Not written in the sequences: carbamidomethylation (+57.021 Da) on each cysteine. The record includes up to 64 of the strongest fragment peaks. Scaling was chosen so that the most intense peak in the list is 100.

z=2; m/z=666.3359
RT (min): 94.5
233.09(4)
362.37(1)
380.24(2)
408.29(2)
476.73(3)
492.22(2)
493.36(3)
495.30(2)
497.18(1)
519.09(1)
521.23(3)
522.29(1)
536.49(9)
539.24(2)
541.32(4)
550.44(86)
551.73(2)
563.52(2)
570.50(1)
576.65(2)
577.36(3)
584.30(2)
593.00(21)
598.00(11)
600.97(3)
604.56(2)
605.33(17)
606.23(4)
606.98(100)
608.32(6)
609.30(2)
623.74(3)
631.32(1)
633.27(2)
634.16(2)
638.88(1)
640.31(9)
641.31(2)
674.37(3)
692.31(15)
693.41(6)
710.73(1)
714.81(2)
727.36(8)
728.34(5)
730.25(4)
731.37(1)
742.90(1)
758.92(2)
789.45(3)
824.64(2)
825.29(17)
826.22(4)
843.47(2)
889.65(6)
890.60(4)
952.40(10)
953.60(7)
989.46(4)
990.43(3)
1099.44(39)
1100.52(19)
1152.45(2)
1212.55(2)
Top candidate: DRGYISPYFIT, 0.99
Molecular formula: C63H90N14O18; Monoisotopic mass: 1330.6558 Da; Precursor error: +1.1 ppm; Intensity explained: 72%; Bonds covered: 7 of 10; Protein: Heat shock protein 60, mitochondrial (hsp60, Q09864); Taxon: Schizosaccharomyces pombe; Neutral mass: 1330.657 Da
Fragment assignments:
| m/z | ion |
|---|---|
| 233.09 | y2 |
| 380.24 | y3 |
| 476.73 | b8^2 |
| 492.22 | b4 |
| 550.44 | b9^2 |
| 577.36 | a5 |
| 598.00 | b10-H2O^2 |
| 605.33 | b5 |
| 606.23 | b5 M+1 |
| 606.98 | b10^2 |
| 640.31 | y5 |
| 641.31 | y5 M+1 |
| 674.37 | b6-H2O |
| 692.31 | b6 |
| 693.41 | b6 M+1 |
| 727.36 | y6 |
| 728.34 | y6 M+1 |
| 789.45 | b7 |
| 952.40 | b8 |
| 953.60 | b8 M+1 |
| 1099.44 | b9 |
| 1100.52 | b9 M+1 |
| 1212.55 | b10 |

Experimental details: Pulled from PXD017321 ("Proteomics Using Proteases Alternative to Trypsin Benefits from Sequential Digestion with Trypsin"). The specimen is from Schizosaccharomyces pombe OY26. Sample conditions: strain: oy26; material: whole cell lysate; extract: in-gel digest with AspN. Cleaved with Asp-N. MS2 spectra: CID, acquired on LTQ Orbitrap Elite. Fragments were measured at unit resolution, so match them within 0.5 m/z.